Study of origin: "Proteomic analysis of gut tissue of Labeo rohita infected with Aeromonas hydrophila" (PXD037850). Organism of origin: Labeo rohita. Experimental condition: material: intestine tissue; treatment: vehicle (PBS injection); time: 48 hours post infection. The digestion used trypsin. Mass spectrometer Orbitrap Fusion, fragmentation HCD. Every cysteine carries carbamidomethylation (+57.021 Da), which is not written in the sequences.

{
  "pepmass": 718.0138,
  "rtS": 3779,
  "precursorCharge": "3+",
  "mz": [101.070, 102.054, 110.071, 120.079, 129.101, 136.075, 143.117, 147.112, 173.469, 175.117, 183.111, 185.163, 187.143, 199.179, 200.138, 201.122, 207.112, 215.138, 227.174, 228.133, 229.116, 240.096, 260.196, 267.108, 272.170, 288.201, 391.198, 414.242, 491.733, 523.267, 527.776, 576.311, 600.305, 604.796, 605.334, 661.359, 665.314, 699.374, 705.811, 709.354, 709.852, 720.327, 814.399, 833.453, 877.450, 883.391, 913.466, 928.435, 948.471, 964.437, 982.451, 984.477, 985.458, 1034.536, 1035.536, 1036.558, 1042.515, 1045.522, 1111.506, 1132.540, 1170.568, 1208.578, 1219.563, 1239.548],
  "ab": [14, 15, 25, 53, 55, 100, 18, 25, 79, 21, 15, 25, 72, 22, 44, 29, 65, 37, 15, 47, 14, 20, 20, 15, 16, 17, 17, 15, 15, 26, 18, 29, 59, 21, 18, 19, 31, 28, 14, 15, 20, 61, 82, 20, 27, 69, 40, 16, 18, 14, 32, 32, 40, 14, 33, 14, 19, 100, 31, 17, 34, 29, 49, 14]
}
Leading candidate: HPDADALYVEQVDVGEAAPR [99%]
Monoisotopic mass: 2151.0233 Da; Precursor mass error: -1.7 ppm; Cleavages seen: 11 of 19; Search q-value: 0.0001; Observed mass: 2151.020 Da; Residues whose order the peaks leave open: H1-L7, G15-E16
Peak annotations: 101.070 [Imm-Q] | 102.054 [Imm-E] | 110.071 [Imm-H] | 136.075 [Imm-Y] | 175.117 [y1] | 272.170 [y2] | 414.242 [y4] | 491.733 [b9^2] | 600.305 [y6] | 699.374 [y7] | 720.327 [b7] | 814.399 [y8] | 883.391 [b8] | 913.466 [y9] | 964.437 [b9-H2O] | 982.451 [b9] | 1111.506 [b10] | 1170.568 [y11] | 1239.548 [b11]